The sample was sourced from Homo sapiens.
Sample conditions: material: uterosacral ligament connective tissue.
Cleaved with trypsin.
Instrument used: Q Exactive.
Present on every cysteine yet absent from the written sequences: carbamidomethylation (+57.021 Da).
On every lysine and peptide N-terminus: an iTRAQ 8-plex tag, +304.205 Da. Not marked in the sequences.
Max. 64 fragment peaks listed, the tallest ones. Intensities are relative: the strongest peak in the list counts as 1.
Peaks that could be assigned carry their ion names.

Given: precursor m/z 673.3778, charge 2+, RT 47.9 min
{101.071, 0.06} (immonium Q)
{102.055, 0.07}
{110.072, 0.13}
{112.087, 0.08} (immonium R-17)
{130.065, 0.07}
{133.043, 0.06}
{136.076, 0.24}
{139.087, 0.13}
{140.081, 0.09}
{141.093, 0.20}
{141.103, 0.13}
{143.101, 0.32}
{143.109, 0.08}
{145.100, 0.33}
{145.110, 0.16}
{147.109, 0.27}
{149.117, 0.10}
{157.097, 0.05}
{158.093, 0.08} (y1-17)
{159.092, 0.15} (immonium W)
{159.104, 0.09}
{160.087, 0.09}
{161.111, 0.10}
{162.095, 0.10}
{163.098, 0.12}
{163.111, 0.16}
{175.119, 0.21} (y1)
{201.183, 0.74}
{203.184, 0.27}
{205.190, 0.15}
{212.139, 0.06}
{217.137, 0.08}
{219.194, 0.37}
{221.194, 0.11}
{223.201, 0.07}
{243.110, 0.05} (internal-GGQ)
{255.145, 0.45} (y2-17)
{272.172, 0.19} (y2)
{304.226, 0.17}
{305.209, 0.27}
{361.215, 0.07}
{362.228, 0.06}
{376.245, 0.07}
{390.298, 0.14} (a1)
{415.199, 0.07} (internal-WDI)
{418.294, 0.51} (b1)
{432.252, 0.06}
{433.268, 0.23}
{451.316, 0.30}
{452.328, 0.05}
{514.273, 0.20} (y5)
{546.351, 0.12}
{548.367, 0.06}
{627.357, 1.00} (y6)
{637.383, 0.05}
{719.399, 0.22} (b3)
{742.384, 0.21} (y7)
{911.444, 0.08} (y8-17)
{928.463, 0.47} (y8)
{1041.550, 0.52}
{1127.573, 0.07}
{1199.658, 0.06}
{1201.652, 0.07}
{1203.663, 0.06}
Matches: {"LWDIGGQPR": 0.50, "IWDIGGQPR": 0.50}